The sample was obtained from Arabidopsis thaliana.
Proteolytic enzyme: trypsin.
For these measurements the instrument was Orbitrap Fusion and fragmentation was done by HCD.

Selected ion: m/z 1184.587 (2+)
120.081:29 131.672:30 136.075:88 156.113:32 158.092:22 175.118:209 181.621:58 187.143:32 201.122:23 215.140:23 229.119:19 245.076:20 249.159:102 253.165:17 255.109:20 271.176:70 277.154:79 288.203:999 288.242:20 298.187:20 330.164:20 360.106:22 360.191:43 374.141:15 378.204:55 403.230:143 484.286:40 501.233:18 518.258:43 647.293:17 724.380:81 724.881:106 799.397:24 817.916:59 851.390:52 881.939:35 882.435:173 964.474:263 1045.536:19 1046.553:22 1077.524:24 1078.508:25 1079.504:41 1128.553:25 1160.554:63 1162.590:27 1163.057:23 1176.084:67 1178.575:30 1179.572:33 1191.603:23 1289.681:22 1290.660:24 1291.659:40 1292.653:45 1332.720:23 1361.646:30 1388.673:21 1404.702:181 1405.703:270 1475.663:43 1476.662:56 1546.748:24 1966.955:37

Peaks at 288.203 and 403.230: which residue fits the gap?
The spacing comes out at 115.027. That corresponds to aspartate (D), residue mass 115.027.

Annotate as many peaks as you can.
175.118 (y1 +R); 288.203 (y2 +I); 403.230 (y3 +D); 518.258 (y4 +D); 647.293 (y5 +E); 851.390 (y7 +GF); 964.474 (y8 +L); 1079.504 (y9 +D); 1178.575 (y10 +V); 1291.659 (y11 +L); 724.380 (y12^2 +R); 881.939 (y15^2 +EAD); 277.154 (b2 +YL); 378.204 (b3 +T); 1077.524 (b9); 1289.681 (b11 +LV); 1404.702 (b12 +D); 158.092 (y1-NH3); 271.176 (y2-NH3); 501.233 (y4-NH3); 1160.554 (y10-H2O); 360.191 (b3-H2O); 249.159 (a2); 1176.084 (prec-NH3^2); 187.143 (LT-CO internal); 201.122 (LD-CO internal); 215.140 (LT internal); 229.119 (LD internal); 245.076 (DE internal); 330.164 (TLD internal); 360.106 (EDD internal); 484.286 (DRLV internal); 120.081 (immonium F); 136.075 (immonium Y); 724.881 (y12^2 isotope); 1179.572 (y10 isotope); 1292.653 (y11 isotope); 1405.703 (b12 isotope)

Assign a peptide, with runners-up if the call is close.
{"YLTLDEADRLVDLGFEDDIR": 0.99}

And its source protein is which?
DEAD-box ATP-dependent RNA helicase 35 (RH35, Q9LU46), residues 305 to 324.